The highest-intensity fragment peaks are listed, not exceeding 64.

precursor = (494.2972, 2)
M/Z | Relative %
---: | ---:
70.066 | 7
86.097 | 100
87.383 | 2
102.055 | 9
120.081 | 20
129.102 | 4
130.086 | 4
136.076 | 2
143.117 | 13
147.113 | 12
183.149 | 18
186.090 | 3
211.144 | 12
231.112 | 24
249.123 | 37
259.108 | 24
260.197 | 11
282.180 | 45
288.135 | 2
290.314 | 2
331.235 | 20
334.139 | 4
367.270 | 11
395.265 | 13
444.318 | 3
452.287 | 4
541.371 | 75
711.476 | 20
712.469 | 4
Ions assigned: 147.11 y1+, 260.20 y2+, 331.24 y3+, 444.32 y4+, 541.37 y5+, 711.48 y7+, 334.14 b3+, 129.10 y1-H2O+, 130.09 y1-NH3+, 259.11 b2-H2O+, 102.06 a1+, 249.12 a2+, 183.15 int(LP-CO), 211.14 int(LP), 282.18 int(PIA), 395.27 int(LPIA), 70.07 imm(P), 86.10 imm(L/I), 120.08 imm(F)
Ranked matches:
  EFGLPIAIK - confident, 99%
Formula: C48H78N10O12 | Monoisotopic mass: 986.5801 Da | Error: -0.2 ppm | Share of listed intensity explained: 86% | Bond coverage: 7 of 8 | Precursor neutral mass: 986.580 Da | Order not fixed by the main ion series: E1-F2

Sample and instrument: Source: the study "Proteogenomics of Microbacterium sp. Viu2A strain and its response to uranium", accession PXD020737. The sample originates from Microbacterium sp. Recorded for this sample: strain: Viu2A. For digestion, trypsin was used. Instrument = Q Exactive HF.